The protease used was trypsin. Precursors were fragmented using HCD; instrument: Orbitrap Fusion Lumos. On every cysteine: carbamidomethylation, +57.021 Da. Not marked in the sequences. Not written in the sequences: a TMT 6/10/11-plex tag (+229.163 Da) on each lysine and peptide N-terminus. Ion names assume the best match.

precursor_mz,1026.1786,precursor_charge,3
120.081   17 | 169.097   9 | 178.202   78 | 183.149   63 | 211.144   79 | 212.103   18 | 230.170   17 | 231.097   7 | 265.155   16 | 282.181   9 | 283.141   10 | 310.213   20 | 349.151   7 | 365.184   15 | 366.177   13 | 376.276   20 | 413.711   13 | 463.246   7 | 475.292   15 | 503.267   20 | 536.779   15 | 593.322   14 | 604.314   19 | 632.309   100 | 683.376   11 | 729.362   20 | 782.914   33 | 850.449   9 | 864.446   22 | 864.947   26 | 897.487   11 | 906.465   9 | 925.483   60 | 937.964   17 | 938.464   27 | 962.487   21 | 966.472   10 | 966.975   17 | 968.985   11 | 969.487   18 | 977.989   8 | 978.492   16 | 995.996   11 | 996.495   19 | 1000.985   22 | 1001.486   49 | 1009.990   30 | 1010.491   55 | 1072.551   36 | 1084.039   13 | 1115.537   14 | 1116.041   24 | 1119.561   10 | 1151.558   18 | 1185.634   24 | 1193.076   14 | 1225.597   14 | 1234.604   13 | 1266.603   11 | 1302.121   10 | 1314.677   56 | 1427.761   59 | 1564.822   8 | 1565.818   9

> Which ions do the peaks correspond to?
265.16	y2 +VF
475.29	y4 +PL
503.27	b3 +GSE
632.31	b4 +E
729.36	b5 +P
925.48	b7 +PV
1072.55	b8 +F
1185.63	b9 +L
1314.68	b10 +E
1427.76	b11 +I
1564.82	b12 +H
782.91	b12++
864.45	b13++ +Y
937.96	b14++ +M[+15.9949]
966.47	b15++ +G
1009.99	b16++ +S
1115.54	b18++ +PN
1000.99	b16-H2O++
1193.08	b20-NH3++
604.31	a4
897.49	a7
169.10	internal AP
183.15	internal PL-CO
211.14	internal PL
212.10	internal PN
231.10	internal TE
282.18	internal APL
283.14	internal PNA
310.21	internal PLV
683.38	internal PPVFLE
120.08	imm. F
230.17	tag ion
864.95	b13++ 13C
938.46	b14++ 13C
966.98	b15++ 13C
1001.49	b16-H2O++ 13C
1010.49	b16++ 13C
1116.04	b18++ 13C
1565.82	b12 13C

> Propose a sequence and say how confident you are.
  GSEEPPVFLEIHYM[+15.9949]GSPNATEAPLVF	firm

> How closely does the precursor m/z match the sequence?
Theoretical m/z = 1026.1774, thus error = +1.2 ppm.

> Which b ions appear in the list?
b3, b4, b5, b7, b8, b9, b10, b11, b12, b13, b14, b15, b16 and b18.

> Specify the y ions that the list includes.
y2 and y4.

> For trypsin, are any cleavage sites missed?
There are none.